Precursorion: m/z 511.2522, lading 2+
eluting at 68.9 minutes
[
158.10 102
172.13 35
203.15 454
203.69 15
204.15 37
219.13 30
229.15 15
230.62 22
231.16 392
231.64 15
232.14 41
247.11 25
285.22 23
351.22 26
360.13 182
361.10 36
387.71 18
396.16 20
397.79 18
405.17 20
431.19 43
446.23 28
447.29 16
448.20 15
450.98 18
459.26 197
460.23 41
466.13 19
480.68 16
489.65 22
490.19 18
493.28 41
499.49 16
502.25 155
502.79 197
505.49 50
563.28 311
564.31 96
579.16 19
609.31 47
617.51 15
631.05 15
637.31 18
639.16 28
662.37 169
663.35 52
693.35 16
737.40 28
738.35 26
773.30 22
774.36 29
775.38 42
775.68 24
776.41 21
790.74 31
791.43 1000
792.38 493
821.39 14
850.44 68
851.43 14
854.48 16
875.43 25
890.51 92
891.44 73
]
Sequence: MVEVPDGFK, probability 0.99
Mods: none
Elemental formula: C46H72N10O14S
Calculated mass: 1020.4950 Da
Error: -5.1 ppm
Matched intensity: 72%
Bonds covered: 6 of 8
Source protein: peptide-methionine (S)-S-oxide reductase (AB1Y20_016473, A0AB34IFX7)
Protein positions: 84-92
Protein's organism: Prymnesium parvum
Stretches of unproven order: P5-D6, G7-F8
Fragment ions:
203.15,a2
231.16,b2
351.22,y3
360.13,b3
361.10,b3 iso1
459.26,b4
460.23,b4 iso1
502.25,prec-H2O^2
563.28,y5
564.31,y5 iso1
662.37,y6
663.35,y6 iso1
774.36,y7-NH3
791.43,y7
792.38,y7 iso1
875.43,b8
890.51,y8

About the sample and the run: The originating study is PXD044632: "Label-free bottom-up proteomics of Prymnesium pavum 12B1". Sample source (organism): Prymnesium parvum. Proteins were subjected to digestion with trypsin. Mass spectrometer: Orbitrap Fusion. Fragmentation method: CID. MS2 resolution: low (0.5 m/z tolerance).